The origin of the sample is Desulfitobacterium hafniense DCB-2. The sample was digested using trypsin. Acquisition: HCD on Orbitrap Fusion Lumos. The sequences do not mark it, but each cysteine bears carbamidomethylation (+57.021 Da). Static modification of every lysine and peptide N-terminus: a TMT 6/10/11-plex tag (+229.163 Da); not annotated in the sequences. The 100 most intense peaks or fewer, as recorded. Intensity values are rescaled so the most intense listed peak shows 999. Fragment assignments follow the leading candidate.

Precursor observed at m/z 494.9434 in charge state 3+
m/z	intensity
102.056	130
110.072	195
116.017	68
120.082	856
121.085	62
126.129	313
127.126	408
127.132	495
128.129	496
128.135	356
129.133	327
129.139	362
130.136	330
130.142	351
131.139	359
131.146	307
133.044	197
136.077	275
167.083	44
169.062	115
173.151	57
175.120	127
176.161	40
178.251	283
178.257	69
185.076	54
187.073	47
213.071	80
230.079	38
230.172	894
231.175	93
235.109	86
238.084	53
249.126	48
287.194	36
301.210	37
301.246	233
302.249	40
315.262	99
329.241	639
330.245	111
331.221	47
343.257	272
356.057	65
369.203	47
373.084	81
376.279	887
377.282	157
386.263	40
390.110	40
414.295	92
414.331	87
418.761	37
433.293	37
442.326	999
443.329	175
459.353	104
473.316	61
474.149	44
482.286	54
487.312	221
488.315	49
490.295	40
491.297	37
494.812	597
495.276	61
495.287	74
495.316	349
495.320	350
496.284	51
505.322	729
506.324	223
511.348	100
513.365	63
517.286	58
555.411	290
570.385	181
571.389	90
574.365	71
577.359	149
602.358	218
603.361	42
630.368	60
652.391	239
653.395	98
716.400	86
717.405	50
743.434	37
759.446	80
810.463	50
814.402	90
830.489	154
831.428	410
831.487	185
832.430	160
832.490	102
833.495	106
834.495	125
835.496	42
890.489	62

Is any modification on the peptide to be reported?
No, none to report.

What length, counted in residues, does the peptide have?
Its length is 8 residues.

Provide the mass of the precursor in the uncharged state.
1481.808 Da, obtained as 3 × (m/z − 1.00728).

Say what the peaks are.
376.28  y1 +K
505.32  y2 +E
652.39  y3 +F
329.24  b1 +V
442.33  b2 +I
602.36  b3 +C
716.40  b4 +N
831.43  b5 +D
487.31  y2-H2O
814.40  b5-NH3
301.25  a1
414.33  a2
574.37  a3
230.08  ND internal
390.11  CND internal
102.06  E immonium
120.08  F immonium
133.04  C(cam) immonium
230.17  cleaved tag
126.13  reporter ion
127.13  reporter ion
127.13  reporter ion
128.13  reporter ion
128.14  reporter ion
129.13  reporter ion
129.14  reporter ion
130.14  reporter ion
130.14  reporter ion
131.14  reporter ion
131.15  reporter ion
121.09  F immonium isotope
231.18  cleaved tag isotope
302.25  a1 isotope
330.25  b1 isotope
377.28  y1 isotope
443.33  b2 isotope
488.32  y2-H2O isotope
506.32  y2 isotope
603.36  b3 isotope
653.40  y3 isotope
717.41  b4 isotope
832.43  b5 isotope

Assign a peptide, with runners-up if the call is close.
VICNDFEK
Estimated confidence: firm, 99%
Could also be: none

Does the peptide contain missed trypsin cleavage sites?
No missed sites.